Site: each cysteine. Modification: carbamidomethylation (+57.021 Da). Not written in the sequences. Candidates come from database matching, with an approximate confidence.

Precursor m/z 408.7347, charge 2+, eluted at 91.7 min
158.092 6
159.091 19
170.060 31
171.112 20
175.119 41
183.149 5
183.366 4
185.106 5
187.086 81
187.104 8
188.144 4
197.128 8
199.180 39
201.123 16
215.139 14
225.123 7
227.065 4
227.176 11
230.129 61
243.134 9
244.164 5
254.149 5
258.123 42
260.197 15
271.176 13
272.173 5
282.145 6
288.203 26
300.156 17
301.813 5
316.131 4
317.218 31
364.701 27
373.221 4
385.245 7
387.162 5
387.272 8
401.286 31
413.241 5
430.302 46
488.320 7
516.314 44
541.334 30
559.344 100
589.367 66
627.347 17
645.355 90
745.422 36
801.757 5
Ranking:
* AWELGLK (probable, 95%)
PTMs: none
Precursor error: +0.9 ppm
Backbone bonds with an ion: 5 of 6
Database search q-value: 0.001
Specificity: one end was not made by the enzyme
Fragment ions:
159.091 Imm-W
230.129 a2
258.123 b2
260.197 y2
282.145 internal ELG-H2O
300.156 internal ELG
317.218 y3
364.701 y6-NH3++
387.162 b3
413.241 internal ELGL
430.302 y4
541.334 y5-H2O
559.344 y5
745.422 y6

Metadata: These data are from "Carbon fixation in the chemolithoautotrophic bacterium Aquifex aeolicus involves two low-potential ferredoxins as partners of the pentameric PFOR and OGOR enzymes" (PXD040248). Sample organism: Aquifex aeolicus. Sample details: strain: VF5; material: cells; medium: SME mineral medium with thiosulfate under H2/CO2; time: late exponential phase; extract: total protein extract (5% SDS), S-Trap digestion. Proteolysis was carried out with trypsin. Instrument and fragmentation method: Q Exactive, HCD.